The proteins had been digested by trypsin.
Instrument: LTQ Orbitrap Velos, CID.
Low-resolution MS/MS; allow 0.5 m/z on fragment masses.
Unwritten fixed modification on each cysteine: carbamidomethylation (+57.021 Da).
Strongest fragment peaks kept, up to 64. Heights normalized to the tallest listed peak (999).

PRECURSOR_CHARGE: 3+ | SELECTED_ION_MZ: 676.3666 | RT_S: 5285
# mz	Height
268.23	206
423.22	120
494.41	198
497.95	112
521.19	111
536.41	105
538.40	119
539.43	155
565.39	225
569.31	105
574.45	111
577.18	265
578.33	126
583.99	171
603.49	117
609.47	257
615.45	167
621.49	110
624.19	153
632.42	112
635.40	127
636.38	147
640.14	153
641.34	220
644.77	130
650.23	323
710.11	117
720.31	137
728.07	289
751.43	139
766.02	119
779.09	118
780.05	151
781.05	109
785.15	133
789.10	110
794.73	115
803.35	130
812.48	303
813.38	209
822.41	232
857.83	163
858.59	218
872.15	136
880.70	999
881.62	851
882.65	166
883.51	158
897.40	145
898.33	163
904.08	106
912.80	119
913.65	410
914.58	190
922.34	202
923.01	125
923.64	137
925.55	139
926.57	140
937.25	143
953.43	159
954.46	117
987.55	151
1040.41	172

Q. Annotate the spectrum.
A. 268.23 (y2 +IK[+8.0142]) | 577.18 (y5 +HGD) | 803.35 (y7 +LI) | 987.55 (y9 +PS) | 494.41 (y9^2) | 728.07 (y13^2) | 857.83 (y15^2 +FL) | 953.43 (b8) | 1040.41 (b9 +S) | 569.31 (b10^2 +P) | 880.70 (b16^2) | 937.25 (b17^2 +I) | 423.22 (y4-NH3) | 650.23 (y12-H2O^2) | 578.33 (y5 iso1) | 954.46 (b8 iso1)

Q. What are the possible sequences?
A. AIQFLHQDSPSLIHGDIK[+8.0142] - confident, 99%

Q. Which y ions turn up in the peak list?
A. y2, y5, y7, y9, y13 and y15.